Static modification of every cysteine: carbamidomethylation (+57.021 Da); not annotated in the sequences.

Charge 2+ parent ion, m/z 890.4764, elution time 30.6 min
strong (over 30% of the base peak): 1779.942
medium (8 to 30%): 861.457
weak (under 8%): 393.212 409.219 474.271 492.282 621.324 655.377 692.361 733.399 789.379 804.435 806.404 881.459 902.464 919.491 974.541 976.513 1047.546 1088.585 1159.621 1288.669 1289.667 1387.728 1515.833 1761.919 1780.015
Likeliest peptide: TYKVEANIGAPQVAYR (confidence 0.99)
Monoisotopic mass: 1778.9315 Da | Mass error: +3.8 ppm | Bond coverage: 10 of 15 | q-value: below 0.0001 | Protein: Elongation factor G (fusA, B8H414) | Residues: 469-484 | Species: Caulobacter vibrioides | Neutral mass: 1778.938 Da
What each peak is:
1779.942 precursor
861.457 y8
733.399 y6
1515.833 y14
492.282 b4
919.491 b8
692.361 b6
1088.585 y10
621.324 b5
1159.621 y11
974.541 y9
804.435 y7
1047.546 b10
881.459 precursor-H2O++
1387.728 y13
393.212 b3
806.404 b7
409.219 y3
789.379 b7-NH3
902.464 b8-NH3
474.271 b4-H2O
1288.669 y12
976.513 b9

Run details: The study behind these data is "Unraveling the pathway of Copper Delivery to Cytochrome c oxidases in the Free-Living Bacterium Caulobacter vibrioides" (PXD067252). Species of origin: Caulobacter vibrioides NA1000. Conditions of this sample: strain: NA1000; material: whole cells. Protease for the digest: trypsin. Acquisition was done on timsTOF Pro.